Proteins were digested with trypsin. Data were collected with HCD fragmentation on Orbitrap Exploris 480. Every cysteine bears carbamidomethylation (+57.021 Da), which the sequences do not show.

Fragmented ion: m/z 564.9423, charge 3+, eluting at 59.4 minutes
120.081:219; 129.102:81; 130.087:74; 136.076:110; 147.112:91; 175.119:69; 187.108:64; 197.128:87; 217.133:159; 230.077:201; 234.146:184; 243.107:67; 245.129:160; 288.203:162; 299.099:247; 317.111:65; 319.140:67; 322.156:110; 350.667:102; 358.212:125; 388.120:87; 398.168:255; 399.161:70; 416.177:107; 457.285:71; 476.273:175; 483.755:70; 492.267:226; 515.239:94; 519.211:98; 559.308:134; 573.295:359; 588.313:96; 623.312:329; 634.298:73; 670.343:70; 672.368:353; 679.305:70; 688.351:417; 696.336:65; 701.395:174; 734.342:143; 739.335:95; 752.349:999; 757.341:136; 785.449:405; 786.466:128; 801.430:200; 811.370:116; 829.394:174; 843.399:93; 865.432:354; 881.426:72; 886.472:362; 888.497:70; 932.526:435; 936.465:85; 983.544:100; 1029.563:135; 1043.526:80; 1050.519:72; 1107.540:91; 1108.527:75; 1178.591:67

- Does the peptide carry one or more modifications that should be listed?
  Yes, specifically oxidation on M13.

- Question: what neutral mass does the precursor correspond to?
  In daltons, 1691.805, from (m/z − 1.00728) × 3.

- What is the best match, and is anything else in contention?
  NDSVVAGGGAIEM[Oxidation]ELSK (firm)

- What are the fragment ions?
  147.112,y1
234.146,y2
476.273,y4
623.312,y5
752.349,y6
865.432,y7
936.465,y8
1050.519,y10
1107.540,y11
1178.591,y12
230.077,b2
317.111,b3
416.177,b4
515.239,b5
757.341,b9
129.102,y1-H2O
130.087,y1-NH3
559.308,y5-CH4SO
688.351,y6-CH4SO
734.342,y6-H2O
801.430,y7-CH4SO
299.099,b3-H2O
398.168,b4-H2O
739.335,b9-H2O
811.370,b10-NH3
243.107,int. AGGG
519.211,int. IEM[Oxidation]E
Likely interfering peptide: FPGQLNADLR (2+, m/z 565.80): y1 175.119, b2 245.129, y2 288.203, y5 588.313, y6 701.395, b8 843.399, y8 886.472